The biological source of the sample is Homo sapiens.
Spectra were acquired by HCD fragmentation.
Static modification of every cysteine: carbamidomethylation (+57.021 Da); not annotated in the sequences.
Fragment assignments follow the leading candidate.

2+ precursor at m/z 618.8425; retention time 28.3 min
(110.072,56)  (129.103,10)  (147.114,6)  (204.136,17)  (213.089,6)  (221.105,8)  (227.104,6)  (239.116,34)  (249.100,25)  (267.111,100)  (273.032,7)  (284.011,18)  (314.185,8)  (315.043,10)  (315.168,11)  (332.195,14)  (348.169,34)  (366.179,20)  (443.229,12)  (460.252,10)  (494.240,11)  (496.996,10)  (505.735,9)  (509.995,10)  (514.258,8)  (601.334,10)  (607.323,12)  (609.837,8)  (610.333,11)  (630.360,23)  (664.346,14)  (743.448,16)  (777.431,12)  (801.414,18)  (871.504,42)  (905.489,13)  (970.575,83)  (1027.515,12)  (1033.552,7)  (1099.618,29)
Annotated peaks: 147.114 [y(1)], 204.136 [y(2)], 332.195 [y(3)], 460.252 [y(4)], 630.360 [y(6)], 743.448 [y(7)], 871.504 [y(9)], 970.575 [y(10)], 1099.618 [y(11)], 267.111 [b(2)], 366.179 [b(3)], 494.240 [b(5)], 607.323 [b(6)], 664.346 [b(7)], 777.431 [b(8)], 905.489 [b(9)], 1033.552 [b(10)], 129.103 [y(1)-H2O], 314.185 [y(3)-H2O], 315.168 [y(3)-NH3], 443.229 [y(4)-NH3], 249.100 [b(2)-H2O], 348.169 [b(3)-H2O], 239.116 [a(2)], 609.837 [prec-H2O(2+)], 610.333 [prec-NH3(2+)], 110.072 [imm(H)]
Best match: HEVGALGLQQGK [near certain]
Intensity explained: 83% | Cleavages seen: 10 of 11 | Organism: Homo sapiens